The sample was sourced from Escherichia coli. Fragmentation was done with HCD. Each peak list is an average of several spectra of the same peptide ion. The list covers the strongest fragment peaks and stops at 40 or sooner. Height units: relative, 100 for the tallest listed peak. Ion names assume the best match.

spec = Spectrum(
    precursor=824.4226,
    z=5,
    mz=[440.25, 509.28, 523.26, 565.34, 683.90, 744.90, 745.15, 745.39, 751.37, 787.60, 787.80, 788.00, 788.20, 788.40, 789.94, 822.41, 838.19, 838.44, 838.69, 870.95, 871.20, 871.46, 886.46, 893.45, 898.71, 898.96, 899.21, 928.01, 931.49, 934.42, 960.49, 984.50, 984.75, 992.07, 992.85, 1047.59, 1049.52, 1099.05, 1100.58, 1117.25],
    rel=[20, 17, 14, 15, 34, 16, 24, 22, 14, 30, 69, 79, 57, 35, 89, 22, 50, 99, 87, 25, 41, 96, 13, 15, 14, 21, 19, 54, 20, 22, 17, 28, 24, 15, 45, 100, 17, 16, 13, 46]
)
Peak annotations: 683.90 y12^2+; 787.60 y34^5+; 787.80 y34^5+ iso1; 788.00 y34^5+ iso2; 788.20 y34^5+ iso3; 789.94 y14^2+; 871.46 y15^2+; 928.01 y16^2+; 931.49 y24^3+; 960.49 y25^3+; 992.07 y17^2+; 992.85 y26^3+; 1117.25 y29^3+
Leading candidate: IAPDLQMPFEPSHENMANLKLYPDQPVEVLAADLRR
Certainty: 90%
Modifications: none | Formula: C183H289N49O55S2 | Calculated monoisotopic mass: 4117.0765 Da | Cleavages seen: 10 of 35 | Protein match: Pyrimidine/purine nucleotide 5'-monophosphate nucleosidase (ppnN, P0ADR8) | Stretches of unproven order: I1-A2, P3-M7, P8-E10, H13-L19, P23-D24, Q25-R36